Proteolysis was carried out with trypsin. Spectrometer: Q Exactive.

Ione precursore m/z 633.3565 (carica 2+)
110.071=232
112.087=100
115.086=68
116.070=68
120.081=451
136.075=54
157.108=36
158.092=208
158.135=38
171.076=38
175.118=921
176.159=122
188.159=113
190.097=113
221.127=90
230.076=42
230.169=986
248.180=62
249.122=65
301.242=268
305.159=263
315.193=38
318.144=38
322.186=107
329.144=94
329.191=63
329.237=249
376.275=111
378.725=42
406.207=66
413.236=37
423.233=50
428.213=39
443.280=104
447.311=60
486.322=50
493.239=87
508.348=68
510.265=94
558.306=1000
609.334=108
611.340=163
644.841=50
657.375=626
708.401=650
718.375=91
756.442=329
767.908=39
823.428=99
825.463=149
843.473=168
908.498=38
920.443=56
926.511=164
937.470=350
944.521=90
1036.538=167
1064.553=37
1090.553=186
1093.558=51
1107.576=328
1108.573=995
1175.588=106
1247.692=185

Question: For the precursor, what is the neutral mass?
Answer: Evaluating 2 × (m/z − 1.00728) gives 1264.698 Da.

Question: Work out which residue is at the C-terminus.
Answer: Arginine, symbol R.

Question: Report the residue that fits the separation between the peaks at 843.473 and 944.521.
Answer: The spacing of 101.048 matches threonine (T), whose residue mass is 101.048.

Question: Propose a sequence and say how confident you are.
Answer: [TMT6plex]-VNDVVSTFR - firm, 99%

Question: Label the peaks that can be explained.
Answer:
112.087 → Imm-R-NH3
120.081 → Imm-F
157.108 → y1-H2O
158.092 → y1-NH3
175.118 → y1
221.127 → int TF-CO
230.076 → int ND
230.169 → whole tag
249.122 → int TF
301.242 → a1
305.159 → y2-NH3
322.186 → y2
329.144 → int NDV
329.237 → b1
406.207 → y3-NH3
423.233 → y3
428.213 → int NDVV
443.280 → b2
493.239 → y4-NH3
510.265 → y4
558.306 → b3
609.334 → y5
657.375 → b4
708.401 → y6
756.442 → b5
823.428 → y7
825.463 → b6-H2O
843.473 → b6
920.443 → y8-NH3
926.511 → b7-H2O
937.470 → y8
944.521 → b7

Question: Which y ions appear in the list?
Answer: y1, y2, y3, y4, y5, y6, y7 and y8.